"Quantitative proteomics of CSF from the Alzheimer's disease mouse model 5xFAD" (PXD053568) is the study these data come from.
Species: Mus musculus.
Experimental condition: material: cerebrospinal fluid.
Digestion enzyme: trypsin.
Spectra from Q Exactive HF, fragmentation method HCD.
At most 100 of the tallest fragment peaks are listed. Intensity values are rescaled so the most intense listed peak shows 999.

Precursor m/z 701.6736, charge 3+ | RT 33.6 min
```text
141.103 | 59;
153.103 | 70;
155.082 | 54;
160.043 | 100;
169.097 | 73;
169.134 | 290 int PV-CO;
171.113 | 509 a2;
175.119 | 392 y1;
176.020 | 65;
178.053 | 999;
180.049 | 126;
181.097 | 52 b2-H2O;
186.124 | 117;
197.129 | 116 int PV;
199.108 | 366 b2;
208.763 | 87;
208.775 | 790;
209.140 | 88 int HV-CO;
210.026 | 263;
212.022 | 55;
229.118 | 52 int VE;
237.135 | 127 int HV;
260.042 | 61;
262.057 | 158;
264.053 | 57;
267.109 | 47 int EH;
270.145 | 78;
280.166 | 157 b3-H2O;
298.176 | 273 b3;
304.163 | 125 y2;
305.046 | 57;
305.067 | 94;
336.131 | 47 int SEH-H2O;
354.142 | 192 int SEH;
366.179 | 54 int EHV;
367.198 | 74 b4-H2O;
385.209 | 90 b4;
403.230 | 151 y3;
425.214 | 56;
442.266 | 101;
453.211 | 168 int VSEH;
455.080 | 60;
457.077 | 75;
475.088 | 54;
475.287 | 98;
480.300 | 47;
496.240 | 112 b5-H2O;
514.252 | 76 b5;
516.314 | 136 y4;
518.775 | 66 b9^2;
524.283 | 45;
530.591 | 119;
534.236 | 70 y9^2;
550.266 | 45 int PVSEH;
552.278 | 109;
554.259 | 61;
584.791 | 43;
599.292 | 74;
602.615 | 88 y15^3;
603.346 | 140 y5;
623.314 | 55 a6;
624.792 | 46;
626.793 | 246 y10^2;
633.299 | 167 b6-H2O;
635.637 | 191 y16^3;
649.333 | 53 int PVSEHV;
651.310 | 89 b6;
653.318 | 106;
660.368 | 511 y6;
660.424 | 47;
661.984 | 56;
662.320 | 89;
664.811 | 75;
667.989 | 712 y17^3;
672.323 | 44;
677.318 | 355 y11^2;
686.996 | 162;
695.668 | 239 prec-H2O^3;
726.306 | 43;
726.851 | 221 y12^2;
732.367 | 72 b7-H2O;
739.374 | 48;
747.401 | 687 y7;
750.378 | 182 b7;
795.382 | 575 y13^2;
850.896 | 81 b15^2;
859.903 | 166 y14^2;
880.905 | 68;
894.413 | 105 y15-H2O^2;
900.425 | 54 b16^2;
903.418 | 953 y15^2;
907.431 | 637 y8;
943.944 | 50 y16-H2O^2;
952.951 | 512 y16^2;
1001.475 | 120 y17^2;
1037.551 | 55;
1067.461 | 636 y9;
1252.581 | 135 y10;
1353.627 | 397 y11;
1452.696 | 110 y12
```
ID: TPVSEHVTK[Carbamidomethyl]C[Carbamidomethyl]C[Carbamidomethyl]SGSLVER
Confidence: 0.90
Precursor error: +5.0 ppm
Share of listed intensity explained: 71%
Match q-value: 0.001
Measured neutral mass: 2101.999 Da